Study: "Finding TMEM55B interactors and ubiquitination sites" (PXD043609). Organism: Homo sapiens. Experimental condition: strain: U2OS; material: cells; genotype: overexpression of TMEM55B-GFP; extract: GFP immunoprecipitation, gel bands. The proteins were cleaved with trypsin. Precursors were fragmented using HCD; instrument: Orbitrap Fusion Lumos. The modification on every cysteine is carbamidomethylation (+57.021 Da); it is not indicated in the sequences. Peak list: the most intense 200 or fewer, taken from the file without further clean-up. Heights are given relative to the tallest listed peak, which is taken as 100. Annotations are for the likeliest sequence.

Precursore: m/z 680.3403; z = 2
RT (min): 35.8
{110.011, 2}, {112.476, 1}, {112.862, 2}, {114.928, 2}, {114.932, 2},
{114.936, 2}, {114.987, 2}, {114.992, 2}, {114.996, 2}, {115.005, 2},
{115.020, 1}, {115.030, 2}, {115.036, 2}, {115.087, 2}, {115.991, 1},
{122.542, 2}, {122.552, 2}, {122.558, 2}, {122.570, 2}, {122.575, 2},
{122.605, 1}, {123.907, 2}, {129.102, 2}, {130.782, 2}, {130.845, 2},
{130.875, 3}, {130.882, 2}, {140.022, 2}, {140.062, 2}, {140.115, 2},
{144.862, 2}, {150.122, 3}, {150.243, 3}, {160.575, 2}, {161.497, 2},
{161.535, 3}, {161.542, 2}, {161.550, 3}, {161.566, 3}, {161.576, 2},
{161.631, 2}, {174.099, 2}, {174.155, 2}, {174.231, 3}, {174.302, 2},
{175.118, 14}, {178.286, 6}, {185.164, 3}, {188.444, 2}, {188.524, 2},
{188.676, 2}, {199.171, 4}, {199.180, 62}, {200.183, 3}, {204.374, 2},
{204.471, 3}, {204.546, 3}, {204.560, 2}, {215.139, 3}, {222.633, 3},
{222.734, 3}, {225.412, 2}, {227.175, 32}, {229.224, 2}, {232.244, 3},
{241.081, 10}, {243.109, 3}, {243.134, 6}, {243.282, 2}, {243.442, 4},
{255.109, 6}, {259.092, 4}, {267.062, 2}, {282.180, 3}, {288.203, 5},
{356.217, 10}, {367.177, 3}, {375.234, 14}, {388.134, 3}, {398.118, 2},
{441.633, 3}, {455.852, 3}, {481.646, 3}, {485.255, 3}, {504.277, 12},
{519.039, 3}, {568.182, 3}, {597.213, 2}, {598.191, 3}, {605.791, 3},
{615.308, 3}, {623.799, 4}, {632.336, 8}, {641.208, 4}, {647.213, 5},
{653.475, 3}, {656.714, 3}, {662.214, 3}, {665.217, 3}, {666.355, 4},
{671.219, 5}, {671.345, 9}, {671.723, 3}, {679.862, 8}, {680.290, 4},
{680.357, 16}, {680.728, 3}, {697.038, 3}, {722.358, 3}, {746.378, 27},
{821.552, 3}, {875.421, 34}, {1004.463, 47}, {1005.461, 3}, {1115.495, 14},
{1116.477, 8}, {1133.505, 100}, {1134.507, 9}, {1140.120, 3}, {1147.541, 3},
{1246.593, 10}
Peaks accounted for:
175.118 → y(1)
288.203 → y(2)
375.234 → y(3)
504.277 → y(4)
632.336 → y(5)
746.378 → y(6)
875.421 → y(7)
1004.463 → y(8)
1133.505 → y(9)
1246.593 → y(10)
623.799 → y(10)²⁺
227.175 → b(2)
356.217 → b(3)
485.255 → b(4)
615.308 → y(5)-NH3
1115.495 → y(9)-H2O
1116.477 → y(9)-NH3
199.180 → a(2)
215.139 → internal LE-CO
241.081 → internal EE-H2O
243.109 → internal NQ
243.134 → internal LE
259.092 → internal EE
388.134 → internal EEE
200.183 → a(2)+i
1005.461 → y(8)+i
1134.507 → y(9)+i
Proposed peptides:
  LLEEENQESLR - very strong, 99%
Formula: C56H94N16O23 | Share of listed intensity explained: 63% | Cleavages seen: 10 of 10 | Order not shown by the fragments: none